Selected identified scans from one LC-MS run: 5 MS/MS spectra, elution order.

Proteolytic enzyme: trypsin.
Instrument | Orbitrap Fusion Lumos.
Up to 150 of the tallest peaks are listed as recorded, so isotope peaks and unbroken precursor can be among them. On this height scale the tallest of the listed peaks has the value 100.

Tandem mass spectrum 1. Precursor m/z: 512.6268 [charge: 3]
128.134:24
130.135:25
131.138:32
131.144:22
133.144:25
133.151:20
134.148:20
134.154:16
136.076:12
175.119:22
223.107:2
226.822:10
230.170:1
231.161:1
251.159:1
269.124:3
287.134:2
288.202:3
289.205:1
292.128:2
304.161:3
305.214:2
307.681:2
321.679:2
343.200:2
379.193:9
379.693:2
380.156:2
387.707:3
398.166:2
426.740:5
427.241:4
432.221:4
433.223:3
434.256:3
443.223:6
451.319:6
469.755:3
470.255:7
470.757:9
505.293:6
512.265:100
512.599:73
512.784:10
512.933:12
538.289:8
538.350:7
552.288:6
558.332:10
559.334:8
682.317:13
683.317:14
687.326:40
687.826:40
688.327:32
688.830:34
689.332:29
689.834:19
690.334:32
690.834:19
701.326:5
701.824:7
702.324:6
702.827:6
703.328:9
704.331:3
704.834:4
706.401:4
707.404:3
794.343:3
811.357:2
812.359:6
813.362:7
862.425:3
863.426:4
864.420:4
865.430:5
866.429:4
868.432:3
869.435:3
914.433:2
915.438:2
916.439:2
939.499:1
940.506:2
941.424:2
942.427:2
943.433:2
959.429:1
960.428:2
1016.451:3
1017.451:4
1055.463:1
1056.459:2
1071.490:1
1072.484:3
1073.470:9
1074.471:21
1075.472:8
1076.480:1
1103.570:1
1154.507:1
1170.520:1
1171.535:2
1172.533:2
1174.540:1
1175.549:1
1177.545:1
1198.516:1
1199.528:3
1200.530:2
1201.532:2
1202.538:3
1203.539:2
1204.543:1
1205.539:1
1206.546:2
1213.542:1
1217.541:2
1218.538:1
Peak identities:
ion	m/z
reporter ion	131.138
reporter ion	133.144
reporter ion	130.135
reporter ion	128.134
reporter ion	131.144
reporter ion	133.151
reporter ion	134.148
reporter ion	134.154
b4 2+	379.193
y2	538.350
b5 2+	443.223
y1	451.319
b2	505.293
b1	434.256
b3 2+	321.679
intact tag	305.214
b4 2+ 13C	379.693
Best candidate: [+304.2071]-EAHDQISK[+304.2071] (confidence 0.90)
Molecular formula: C54[13C]14H112N14[15N]4O21

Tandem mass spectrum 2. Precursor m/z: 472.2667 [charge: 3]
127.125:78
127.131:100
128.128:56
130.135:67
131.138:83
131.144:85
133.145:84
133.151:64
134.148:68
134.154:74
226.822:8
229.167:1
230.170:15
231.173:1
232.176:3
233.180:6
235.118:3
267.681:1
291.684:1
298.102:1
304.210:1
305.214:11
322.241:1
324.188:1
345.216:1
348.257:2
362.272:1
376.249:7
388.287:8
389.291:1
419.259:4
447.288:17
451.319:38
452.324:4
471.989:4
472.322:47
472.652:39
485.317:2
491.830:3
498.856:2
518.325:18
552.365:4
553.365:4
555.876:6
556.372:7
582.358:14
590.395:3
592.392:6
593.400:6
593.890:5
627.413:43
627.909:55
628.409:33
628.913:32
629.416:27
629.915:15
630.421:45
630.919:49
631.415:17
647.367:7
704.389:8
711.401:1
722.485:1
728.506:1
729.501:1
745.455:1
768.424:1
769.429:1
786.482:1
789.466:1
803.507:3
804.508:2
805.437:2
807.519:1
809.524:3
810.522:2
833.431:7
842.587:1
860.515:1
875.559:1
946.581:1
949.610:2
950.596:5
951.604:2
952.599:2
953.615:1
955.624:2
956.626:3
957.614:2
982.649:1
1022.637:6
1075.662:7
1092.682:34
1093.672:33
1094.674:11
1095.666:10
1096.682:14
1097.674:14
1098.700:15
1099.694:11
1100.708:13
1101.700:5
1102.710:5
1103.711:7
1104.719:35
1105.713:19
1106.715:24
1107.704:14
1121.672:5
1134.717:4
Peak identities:
ion	m/z
reporter ion	127.131
reporter ion	131.144
reporter ion	133.145
reporter ion	131.138
reporter ion	127.125
reporter ion	134.154
reporter ion	134.148
reporter ion	130.135
reporter ion	133.151
reporter ion	128.128
y1	451.319
b3	518.325
b2	447.288
y2	582.358
intact tag	305.214
b5	704.389
b4	647.367
b1	376.249
b6	833.431
y1 13C	452.324
a6	805.437
a1	348.257
y2 2+	291.684
y4	768.424
y3	711.401
y4 13C	769.429
Best candidate: [+304.2071]-AAAEGEMK[+304.2071] (confidence 0.99)
Molecular formula: C48[13C]14H105N11[15N]4O19S

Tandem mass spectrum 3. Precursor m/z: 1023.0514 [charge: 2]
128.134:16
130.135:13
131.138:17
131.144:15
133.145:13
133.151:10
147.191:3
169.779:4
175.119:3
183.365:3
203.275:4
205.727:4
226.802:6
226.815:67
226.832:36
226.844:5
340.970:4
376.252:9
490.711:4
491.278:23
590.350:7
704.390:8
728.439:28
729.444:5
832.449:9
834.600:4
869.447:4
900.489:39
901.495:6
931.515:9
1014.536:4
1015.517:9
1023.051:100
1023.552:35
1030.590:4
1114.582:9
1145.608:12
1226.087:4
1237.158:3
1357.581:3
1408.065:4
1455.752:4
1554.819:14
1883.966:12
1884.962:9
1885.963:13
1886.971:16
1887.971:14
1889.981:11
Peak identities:
ion	m/z
precursor 2+	1023.051
y9	900.489
precursor 2+ 13C	1023.552
y7	728.439
b2	491.278
reporter ion	131.138
reporter ion	128.134
reporter ion	131.144
y15	1554.819
reporter ion	133.145
reporter ion	130.135
b8	1145.608
reporter ion	133.151
b5	832.449
b1	376.252
y10	1015.517
y11	1114.582
b6	931.515
b4	704.390
b3	590.350
y9 13C	901.495
y7 13C	729.444
precursor-NH3 2+	1014.536
y14	1455.752
b7	1030.590
y1	175.119
Best candidate: [+304.2071]-ADVNQVVDGDALQLAGR (confidence 0.99)
Molecular formula: C80[13C]7H146N24[15N]2O30

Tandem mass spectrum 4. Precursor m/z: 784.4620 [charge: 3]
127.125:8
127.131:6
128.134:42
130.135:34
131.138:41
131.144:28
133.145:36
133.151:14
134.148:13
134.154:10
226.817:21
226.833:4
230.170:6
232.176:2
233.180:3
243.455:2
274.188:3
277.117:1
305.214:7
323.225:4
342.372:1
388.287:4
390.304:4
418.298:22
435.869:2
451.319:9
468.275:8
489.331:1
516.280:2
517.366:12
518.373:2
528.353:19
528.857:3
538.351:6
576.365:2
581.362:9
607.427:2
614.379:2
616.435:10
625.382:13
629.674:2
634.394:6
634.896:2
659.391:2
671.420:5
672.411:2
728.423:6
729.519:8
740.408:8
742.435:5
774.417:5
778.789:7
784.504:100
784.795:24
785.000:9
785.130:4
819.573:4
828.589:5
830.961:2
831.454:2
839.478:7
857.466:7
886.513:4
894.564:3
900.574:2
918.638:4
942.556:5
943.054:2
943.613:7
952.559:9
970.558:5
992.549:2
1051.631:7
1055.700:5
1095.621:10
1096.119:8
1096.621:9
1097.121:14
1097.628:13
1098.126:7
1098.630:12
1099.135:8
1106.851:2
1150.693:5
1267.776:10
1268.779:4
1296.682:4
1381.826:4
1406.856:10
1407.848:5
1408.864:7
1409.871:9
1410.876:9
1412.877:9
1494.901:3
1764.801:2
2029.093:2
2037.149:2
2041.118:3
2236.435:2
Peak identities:
ion	m/z
reporter ion	128.134
reporter ion	131.138
reporter ion	133.145
reporter ion	130.135
reporter ion	131.144
y6 2+	528.353
reporter ion	133.151
reporter ion	134.148
y8-H2O 2+	625.382
reporter ion	134.154
y8	1267.776
y5-NH3 2+	451.319
b2	581.362
b5-H2O	952.559
reporter ion	127.125
b1	468.275
b4	857.466
intact tag	305.214
precursor-NH3 3+	778.789
reporter ion	127.131
y8 2+	634.394
b3	728.423
b5	970.558
y13 2+	942.556
y6	1055.700
y4	819.573
y5	918.638
y9	1381.826
y8 13C	1268.779
b8	1296.682
y10	1494.901
y6 2+ 13C	528.857
y13 2+ 13C	943.054
y2	607.427
y8 2+ 13C	634.896
Best candidate: [+304.2071]-YIFELNPDHVLVK[+304.2071]R (confidence 0.99)
Molecular formula: C98[13C]14H177N23[15N]4O27
Likely interfering peptide: [+304.2071]-LVVLVDSSK[+304.2071], charge 2, m/z 784.50; its peaks: b2 517.366, y2 538.351, b3 616.435, b4 729.519, y4 740.408, b5 828.589, y5 839.478, b6 943.613, y7 1051.631, y8 1150.693

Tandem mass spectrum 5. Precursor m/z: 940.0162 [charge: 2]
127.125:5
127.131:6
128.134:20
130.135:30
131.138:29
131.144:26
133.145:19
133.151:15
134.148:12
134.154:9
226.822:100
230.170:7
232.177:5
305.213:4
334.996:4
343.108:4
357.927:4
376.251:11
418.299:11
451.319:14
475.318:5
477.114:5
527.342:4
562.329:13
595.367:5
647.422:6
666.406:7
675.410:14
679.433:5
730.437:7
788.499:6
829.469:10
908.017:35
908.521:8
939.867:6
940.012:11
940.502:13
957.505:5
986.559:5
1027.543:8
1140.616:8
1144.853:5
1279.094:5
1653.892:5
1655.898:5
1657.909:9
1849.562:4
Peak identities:
ion	m/z
precursor-CH4SO 2+	908.017
reporter ion	130.135
reporter ion	131.138
reporter ion	131.144
reporter ion	128.134
reporter ion	133.145
reporter ion	133.151
b3	675.410
y1	451.319
b2	562.329
reporter ion	134.148
precursor 2+	940.012
b1	376.251
y5	829.469
reporter ion	134.154
precursor-CH4SO 2+ 13C	908.521
y8-CH4SO	1140.616
y4	666.406
reporter ion	127.131
b4	788.499
a3	647.422
reporter ion	127.125
y3	595.367
b6-CH4SO	986.559
intact tag	305.213
Best candidate: [+304.2071]-AWILM[+15.9949]DYASGK[+304.2071] (confidence 0.99)
Molecular formula: C74[13C]14H137N15[15N]4O23S